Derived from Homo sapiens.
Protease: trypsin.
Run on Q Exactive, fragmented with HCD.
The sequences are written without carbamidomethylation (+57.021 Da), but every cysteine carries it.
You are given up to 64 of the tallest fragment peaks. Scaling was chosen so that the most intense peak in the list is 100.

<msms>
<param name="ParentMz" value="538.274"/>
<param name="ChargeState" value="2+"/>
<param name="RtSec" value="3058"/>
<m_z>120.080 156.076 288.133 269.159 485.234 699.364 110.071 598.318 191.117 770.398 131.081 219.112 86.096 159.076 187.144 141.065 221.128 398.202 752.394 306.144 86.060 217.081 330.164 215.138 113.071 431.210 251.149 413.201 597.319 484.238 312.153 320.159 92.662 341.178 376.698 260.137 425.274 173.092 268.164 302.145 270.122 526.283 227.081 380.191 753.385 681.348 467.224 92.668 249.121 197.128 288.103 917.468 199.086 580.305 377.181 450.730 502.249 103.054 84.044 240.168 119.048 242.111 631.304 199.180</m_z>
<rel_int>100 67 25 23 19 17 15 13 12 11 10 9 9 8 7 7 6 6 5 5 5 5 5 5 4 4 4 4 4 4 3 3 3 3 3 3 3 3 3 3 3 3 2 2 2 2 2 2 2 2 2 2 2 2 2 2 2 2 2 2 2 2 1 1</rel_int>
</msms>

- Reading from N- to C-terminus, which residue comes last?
  Histidine, written H.

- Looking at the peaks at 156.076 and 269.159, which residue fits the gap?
  Observed difference: 113.083. Matching residue: leucine or isoleucine (L/I). Residue mass: 113.084.

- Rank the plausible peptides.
  * GTFATLSELH [near certain]

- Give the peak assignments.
  156.076 (y1+) | 269.159 (y2+) | 398.202 (y3+) | 485.234 (y4+) | 598.318 (y5+) | 699.364 (y6+) | 770.398 (y7+) | 917.468 (y8+) | 159.076 (b2+) | 306.144 (b3+) | 377.181 (b4+) | 251.149 (y2-H2O+) | 380.191 (y3-H2O+) | 467.224 (y4-H2O+) | 580.305 (y5-H2O+) | 681.348 (y6-H2O+) | 341.178 (y6-H2O++) | 752.394 (y7-H2O+) | 376.698 (y7-H2O++) | 141.065 (b2-H2O+) | 288.133 (b3-H2O+) | 131.081 (a2+) | 173.092 (internal AT) | 187.144 (internal TL-CO) | 191.117 (internal FA-CO) | 197.128 (internal TL-H2O) | 215.138 (internal TL) | 217.081 (internal SE) | 219.112 (internal FA) | 221.128 (internal TF-CO) | 249.121 (internal TF) | 312.153 (internal LSE-H2O) | 320.159 (internal TFA) | 330.164 (internal LSE) | 431.210 (internal TLSE) | 84.044 (immonium E-H2O) | 86.096 (immonium L/I) | 110.071 (immonium H) | 120.080 (immonium F)